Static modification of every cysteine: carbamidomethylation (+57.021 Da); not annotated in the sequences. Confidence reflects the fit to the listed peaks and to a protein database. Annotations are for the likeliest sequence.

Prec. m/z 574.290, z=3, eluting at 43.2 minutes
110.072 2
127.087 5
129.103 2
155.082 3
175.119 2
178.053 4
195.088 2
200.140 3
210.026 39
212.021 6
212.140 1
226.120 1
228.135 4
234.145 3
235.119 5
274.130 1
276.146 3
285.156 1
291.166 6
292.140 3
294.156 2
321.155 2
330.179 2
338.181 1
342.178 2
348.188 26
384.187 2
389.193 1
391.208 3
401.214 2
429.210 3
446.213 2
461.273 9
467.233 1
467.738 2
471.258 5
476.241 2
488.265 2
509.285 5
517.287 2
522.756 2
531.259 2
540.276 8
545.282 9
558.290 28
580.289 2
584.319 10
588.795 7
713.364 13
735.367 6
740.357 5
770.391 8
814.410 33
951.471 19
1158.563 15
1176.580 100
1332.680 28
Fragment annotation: 175.12 (y1 +R), 338.18 (y2 +Y), 584.32 (y4 +FV), 713.36 (y5 +E), 814.41 (y6 +T), 951.47 (y7 +H), 476.24 (y7++), 1176.58 (y9 +PQ), 588.80 (y9++), 1332.68 (y11 +GV), 735.37 (y12++ +H), 155.08 (b2 +GP), 389.19 (b4 +PH), 446.21 (b5 +G), 545.28 (b6 +V), 770.39 (b8 +PQ), 321.16 (y2-NH3), 467.23 (y7-H2O++), 531.26 (y8-H2O++), 1158.56 (y9-H2O), 127.09 (a2), 517.29 (a6), 195.09 (internal HG), 226.12 (internal PQ), 235.12 (internal PH), 292.14 (internal PHG), 294.16 (internal HGV), 391.21 (internal PHGV), 488.27 (internal PPHGV), 110.07 (immonium H), 467.74 (y7-H2O++ isotope)
Best candidate: GPPHGVPQHTEFVYR
Assignment confidence: confident
PTMs: none; Chemical formula: C79H113N23O21; Monoisotopic mass: 1719.8481 Da; Share of listed intensity explained: 63%; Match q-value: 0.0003; Protein match: NADH:ubiquinone reductase (non-electrogenic) (CHLRE_16g691552v5, A0A2K3CWA6)

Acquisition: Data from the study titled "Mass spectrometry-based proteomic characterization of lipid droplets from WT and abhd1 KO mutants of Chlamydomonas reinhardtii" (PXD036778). The analysed material came from Chlamydomonas reinhardtii. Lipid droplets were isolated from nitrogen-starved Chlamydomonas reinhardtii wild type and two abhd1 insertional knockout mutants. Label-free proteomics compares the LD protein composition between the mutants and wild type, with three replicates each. The sample: material: isolated lipid droplets; treatment: nitrogen starvation; genotype: abhd1-2 knockout. Proteins were proteolysed with trypsin. Data acquired on Q Exactive HF.